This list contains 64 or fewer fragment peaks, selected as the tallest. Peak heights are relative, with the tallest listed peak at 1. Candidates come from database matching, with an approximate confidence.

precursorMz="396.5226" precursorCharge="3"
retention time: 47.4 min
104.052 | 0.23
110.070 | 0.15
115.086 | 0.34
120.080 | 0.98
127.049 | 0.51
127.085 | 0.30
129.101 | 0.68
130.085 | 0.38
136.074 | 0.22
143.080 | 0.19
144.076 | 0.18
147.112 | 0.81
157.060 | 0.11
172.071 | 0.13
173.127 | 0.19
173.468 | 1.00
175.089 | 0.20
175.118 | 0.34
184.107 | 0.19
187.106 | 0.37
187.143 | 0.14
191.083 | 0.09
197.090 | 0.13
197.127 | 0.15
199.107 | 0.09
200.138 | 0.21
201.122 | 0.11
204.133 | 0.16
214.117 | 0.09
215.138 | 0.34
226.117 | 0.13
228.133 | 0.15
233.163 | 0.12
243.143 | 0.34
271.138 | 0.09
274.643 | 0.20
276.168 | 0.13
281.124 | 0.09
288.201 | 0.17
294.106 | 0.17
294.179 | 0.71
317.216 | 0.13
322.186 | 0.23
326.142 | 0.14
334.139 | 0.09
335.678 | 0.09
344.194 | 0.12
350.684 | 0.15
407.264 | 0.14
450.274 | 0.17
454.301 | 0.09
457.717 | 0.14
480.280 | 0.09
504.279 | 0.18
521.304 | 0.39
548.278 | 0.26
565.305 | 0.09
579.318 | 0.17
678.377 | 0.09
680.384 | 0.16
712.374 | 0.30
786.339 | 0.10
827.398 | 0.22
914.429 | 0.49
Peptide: AAMSDFDRFK 99%
Modifications: none | Molecular formula: C52H78N14O16S | Monoisotopic mass: 1186.5441 Da | Precursor error: +1.6 ppm | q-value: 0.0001 | Protein: 60S ribosomal protein L14 (H4Q32_006264, A0ABQ8LQK5) | Species: Labeo rohita | Order not shown by the fragments: none
What each peak is: 104.052 -> imm M, 115.086 -> a2, 120.080 -> imm F, 129.101 -> y1-H2O, 130.085 -> y1-NH3, 143.080 -> b2, 147.112 -> y1, 274.643 -> y4-NH3++, 276.168 -> y2-H2O, 294.179 -> y2, 450.274 -> y3, 457.717 -> y7++, 548.278 -> y4-NH3, 565.305 -> y4, 712.374 -> y5, 827.398 -> y6, 914.429 -> y7

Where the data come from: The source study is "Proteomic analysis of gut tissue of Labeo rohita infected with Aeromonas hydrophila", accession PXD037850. Taxon: Labeo rohita. SDS lysis, FASP trypsin digestion, C18 tip cleanup; 1 ug peptides on Easy-nLC 1200 with Orbitrap Fusion, 120 min gradient, DDA, label-free quantification. Recorded for this sample: material: intestine tissue; treatment: vehicle (PBS injection); time: 48 hours post infection. The digestion used trypsin. The mass spectrometer used was Orbitrap Fusion, with HCD as the fragmentation method.